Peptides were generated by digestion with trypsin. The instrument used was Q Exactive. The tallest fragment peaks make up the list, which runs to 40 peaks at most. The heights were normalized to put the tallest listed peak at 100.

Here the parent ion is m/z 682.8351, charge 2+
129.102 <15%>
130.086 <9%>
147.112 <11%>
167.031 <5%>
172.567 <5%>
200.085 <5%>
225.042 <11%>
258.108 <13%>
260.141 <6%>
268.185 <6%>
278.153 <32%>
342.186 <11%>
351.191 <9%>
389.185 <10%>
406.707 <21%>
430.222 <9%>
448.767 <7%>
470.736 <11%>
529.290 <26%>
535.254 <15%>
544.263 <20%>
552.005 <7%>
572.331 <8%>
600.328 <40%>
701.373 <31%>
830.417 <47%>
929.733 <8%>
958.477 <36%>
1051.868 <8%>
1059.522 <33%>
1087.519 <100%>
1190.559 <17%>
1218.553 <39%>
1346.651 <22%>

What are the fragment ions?
- 1087.519: b10
- 830.417: b8
- 600.328: b6
- 1218.553: b11
- 958.477: b9
- 1059.522: a10
- 278.153: y2
- 701.373: b7
- 529.290: b5
- 406.707: b8-H2O++
- 544.263: b10++
- 1190.559: y11-H2O
- 535.254: y4
- 129.102: y1-H2O
- 258.108: internal EQ
- 342.186: b7-H2O++
- 147.112: y1
- 470.736: b9-H2O++
- 389.185: y3-H2O
- 351.191: b7++
- 130.086: y1-NH3
- 430.222: b4
- 572.331: a6
- 260.141: y2-H2O

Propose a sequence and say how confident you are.
RAMAVATEQEMK (0.99)

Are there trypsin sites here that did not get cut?
Yes, 1: after R1.

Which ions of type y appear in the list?
y1, y2 and y4.

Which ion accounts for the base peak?
The annotation at m/z 1087.519 is b10, which stands for the first 10 residues (RAMAVATEQE), charge 1+.

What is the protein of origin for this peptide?
Flotillin-like protein FloA (floA, Q99TS3), residues 253 to 264.